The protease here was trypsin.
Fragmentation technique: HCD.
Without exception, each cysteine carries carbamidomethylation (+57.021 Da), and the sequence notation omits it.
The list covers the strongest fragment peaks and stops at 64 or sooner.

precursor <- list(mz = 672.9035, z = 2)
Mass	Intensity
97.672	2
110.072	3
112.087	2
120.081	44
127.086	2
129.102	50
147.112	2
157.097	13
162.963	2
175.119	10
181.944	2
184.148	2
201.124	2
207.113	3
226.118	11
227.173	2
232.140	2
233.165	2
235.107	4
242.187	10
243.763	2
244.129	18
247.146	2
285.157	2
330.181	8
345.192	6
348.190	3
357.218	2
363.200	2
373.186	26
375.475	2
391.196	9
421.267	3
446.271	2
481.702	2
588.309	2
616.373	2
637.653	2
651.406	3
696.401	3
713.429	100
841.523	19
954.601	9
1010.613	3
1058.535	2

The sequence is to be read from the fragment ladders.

A precursor at m/z 672.9035 with charge 2+ means a neutral mass of 1343.792 Da.

Stepping through the y ions from the C-terminus, beginning from water plus a proton (19.018):
y1 175.119: +156.101 = R
y2 232.140: +57.021 = G
y4 446.271: +214.131 = possibly L/I + T
y6 616.373: +170.102 = possibly A + V, or G + L/I
y7 713.429: +97.056 = P
y8 841.523: +128.094 = K
y9 954.601: +113.078 = L/I
Mass difference, last y ion to MH+: 390.20 = a gap that this step does not resolve

With a proton (1.007) as the starting point, the b ladder from the N-terminus reads:
b 157.097: +156.090 = possibly R, or G + V
b 244.129: +87.032 = S
b 391.196: +147.067 = F

Partial sequence: {156.090}SFLKP{170.102}{214.131}GR. Each L may be isoleucine.

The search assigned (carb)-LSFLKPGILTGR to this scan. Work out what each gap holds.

(carb)-L accounts for the 156.090 gap (calc. 156.090).
GI accounts for the 170.102 gap (calc. 170.106).
LT accounts for the 214.131 gap (calc. 214.132).
Whole peptide: calculated 1343.793 Da, measured 1343.792.

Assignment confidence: 99%
Assignments: 175.119 -> y1, 232.140 -> y2, 446.271 -> y4, 616.373 -> y6, 713.429 -> y7, 357.218 -> y7^2, 841.523 -> y8, 421.267 -> y8^2, 954.601 -> y9, 157.097 -> b1, 244.129 -> b2, 391.196 -> b3, 696.401 -> y7-NH3, 226.118 -> b2-H2O, 373.186 -> b3-H2O, 129.102 -> a1, 363.200 -> a3, 207.113 -> internal SF-CO, 227.173 -> internal IL, 235.107 -> internal SF, 242.187 -> internal LK, 330.181 -> internal SFL-H2O, 348.190 -> internal SFL, 112.087 -> imm(R-NH3), 120.081 -> imm(F)